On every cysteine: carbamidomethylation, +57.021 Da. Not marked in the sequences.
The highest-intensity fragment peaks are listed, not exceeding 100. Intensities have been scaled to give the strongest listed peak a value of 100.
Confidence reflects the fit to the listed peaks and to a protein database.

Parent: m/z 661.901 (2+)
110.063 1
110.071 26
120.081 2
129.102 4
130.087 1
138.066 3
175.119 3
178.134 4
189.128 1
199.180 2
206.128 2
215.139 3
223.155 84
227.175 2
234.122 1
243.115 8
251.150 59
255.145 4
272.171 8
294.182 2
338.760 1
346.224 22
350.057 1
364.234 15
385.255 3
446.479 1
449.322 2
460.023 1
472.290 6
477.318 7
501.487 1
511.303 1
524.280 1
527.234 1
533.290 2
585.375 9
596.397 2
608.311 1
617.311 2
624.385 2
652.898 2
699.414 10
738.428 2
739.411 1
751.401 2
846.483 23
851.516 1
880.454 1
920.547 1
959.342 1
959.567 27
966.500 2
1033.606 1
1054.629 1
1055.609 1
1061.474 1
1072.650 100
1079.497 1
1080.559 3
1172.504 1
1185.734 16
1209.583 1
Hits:
1. HILLFNISIPR: 0.99
PTMs: none | Formula: C63H103N17O14 | Calculated monoisotopic mass: 1321.7870 Da | Backbone bonds with an ion: 10 of 10
What each peak is:
imm. H 110.071
imm. F 120.081
y1 175.119
int(IL-CO) 199.180
a2 223.155
int(IL) 227.175
b2 251.150
y2-NH3 255.145
y2 272.171
b3-H2O 346.224
b3 364.234
y3 385.255
a4 449.322
y4 472.290
b4 477.318
y5 585.375
b5 624.385
prec-H2O²⁺ 652.898
y6 699.414
b6 738.428
y7 846.483
b7 851.516
y8 959.567
y9 1072.650
y10 1185.734

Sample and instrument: Fragmentation was done with HCD. No biological sample was used; the peptides were synthesised.